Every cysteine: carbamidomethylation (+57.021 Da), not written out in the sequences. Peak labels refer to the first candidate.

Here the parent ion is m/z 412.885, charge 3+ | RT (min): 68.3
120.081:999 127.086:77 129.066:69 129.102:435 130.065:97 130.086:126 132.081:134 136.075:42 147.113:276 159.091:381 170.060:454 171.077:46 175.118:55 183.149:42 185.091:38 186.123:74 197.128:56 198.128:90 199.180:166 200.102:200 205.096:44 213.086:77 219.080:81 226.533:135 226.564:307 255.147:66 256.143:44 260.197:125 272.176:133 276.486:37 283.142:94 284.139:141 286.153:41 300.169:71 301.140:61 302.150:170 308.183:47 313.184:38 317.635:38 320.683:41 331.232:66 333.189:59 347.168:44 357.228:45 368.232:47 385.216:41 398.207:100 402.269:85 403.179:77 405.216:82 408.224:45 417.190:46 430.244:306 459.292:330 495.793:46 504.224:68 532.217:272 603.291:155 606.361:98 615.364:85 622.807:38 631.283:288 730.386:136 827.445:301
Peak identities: y1 +K (147.11), y2 +L (260.20), y3 +A (331.23), y4 +A (402.27), y5 +G (459.29), y6 +F (606.36), y9²⁺ +REV (495.79), b3 +DMR (403.18), b4 +E (532.22), b5 +V (631.28), y1-H2O (129.10), y1-NH3 (130.09), a2 (219.08), a4 (504.22), a5 (603.29), int(GAA) (200.10), int(GAAL) (313.18), int(FGAA) (347.17), int(REV) (385.22), int(MRE) (417.19), Imm-F (120.08)
Proposed sequence: DMREVFGAALK
Estimated probability: 0.99
PTMs: none
Elemental formula: C54H89N15O16S
Calculated monoisotopic mass: 1235.6332 Da
Bond coverage: 9 of 10
Protein: Spermidine/putrescine ABC transporter substrate-binding protein (CBS1_06005, A0AAE5XCF3)
Protein positions: 157-167

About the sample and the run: Species sampled: Fervidobacterium changbaicum. Sample details: strain: CBS-1; genome: CP026721. The digestion used trypsin. Which instrument? Orbitrap Exploris 480.